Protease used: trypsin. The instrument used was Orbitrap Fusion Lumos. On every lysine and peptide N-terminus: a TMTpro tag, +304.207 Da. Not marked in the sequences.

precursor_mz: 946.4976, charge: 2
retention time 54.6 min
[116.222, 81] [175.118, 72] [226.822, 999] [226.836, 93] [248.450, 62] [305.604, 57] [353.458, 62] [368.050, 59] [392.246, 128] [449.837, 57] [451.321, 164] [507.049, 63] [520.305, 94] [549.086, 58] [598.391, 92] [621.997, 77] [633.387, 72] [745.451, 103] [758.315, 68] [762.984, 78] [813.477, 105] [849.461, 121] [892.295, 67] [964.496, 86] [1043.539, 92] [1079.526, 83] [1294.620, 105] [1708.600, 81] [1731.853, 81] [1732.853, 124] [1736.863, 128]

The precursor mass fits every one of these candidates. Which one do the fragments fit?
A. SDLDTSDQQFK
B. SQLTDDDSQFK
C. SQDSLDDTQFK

The answer is B. Matched b and y ions per candidate: 4 for A, 11 for B and 5 for C.

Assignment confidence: near certain, 99%
Assigned peaks: {"451.321": "y1+", "392.246": "b1+", "849.461": "b5+", "813.477": "y4+", "1294.620": "b9+", "520.305": "b2+", "598.391": "y2+", "1043.539": "y6+", "964.496": "b6+", "1079.526": "b7+", "633.387": "b3+"}